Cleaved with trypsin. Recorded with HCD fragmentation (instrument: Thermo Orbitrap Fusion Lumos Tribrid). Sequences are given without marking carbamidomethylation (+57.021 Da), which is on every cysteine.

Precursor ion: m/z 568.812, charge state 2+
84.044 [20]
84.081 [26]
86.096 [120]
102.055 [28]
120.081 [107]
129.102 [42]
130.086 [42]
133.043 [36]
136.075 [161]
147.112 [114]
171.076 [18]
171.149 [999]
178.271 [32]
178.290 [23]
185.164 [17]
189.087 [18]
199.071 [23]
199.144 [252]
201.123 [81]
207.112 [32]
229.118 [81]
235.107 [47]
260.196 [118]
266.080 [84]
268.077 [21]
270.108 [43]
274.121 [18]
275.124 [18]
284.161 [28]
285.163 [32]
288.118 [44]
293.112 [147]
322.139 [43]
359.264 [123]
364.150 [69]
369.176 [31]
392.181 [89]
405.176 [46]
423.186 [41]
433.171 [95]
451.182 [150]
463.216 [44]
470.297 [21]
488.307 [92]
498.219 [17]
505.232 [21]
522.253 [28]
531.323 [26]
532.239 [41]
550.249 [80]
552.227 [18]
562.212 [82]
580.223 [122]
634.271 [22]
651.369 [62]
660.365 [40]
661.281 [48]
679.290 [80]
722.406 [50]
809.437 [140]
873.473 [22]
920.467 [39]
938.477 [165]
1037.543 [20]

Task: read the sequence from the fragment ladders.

The 2+ precursor ion, m/z 568.812, has neutral mass 1135.609 Da.

y ladder from the C-terminus, baseline water + proton = 19.018:
y1 147.112: +128.094 = K
y2 260.196: +113.084 = L/I
y3 359.264: +99.068 = V
y4 488.307: +129.043 = E
y5 651.369: +163.062 = Y
y6 722.406: +71.037 = A
y7 809.437: +87.031 = S
y8 938.477: +129.040 = E
y9 1037.543: +99.066 = V
Spacing between the final y ion and MH+: 99.07 = V

The match is VVESAYEVIK (calculated mass 1135.612 Da). Note that the steps do not separate L from I.

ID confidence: confident, 99%
Assignments: 84.044 -> Imm-E-H2O | 84.081 -> Imm-K-NH3 | 86.096 -> Imm-L/I | 102.055 -> Imm-E | 129.102 -> y1-H2O | 130.086 -> y1-NH3 | 136.075 -> Imm-Y | 147.112 -> y1 | 171.149 -> a2 | 199.144 -> b2 | 201.123 -> int(VE-CO) | 207.112 -> int(AY-CO) | 229.118 -> int(VE) | 235.107 -> int(AY) | 260.196 -> y2 | 270.108 -> int(ESA-H2O) | 288.118 -> int(ESA) | 293.112 -> int(YE) | 322.139 -> int(SAY) | 359.264 -> y3 | 364.150 -> int(AYE) | 392.181 -> int(YEV) | 451.182 -> int(ESAY) | 463.216 -> int(AYEV) | 470.297 -> y4-H2O | 488.307 -> y4 | 651.369 -> y5 | 722.406 -> y6 | 809.437 -> y7 | 920.467 -> y8-H2O | 938.477 -> y8 | 1037.543 -> y9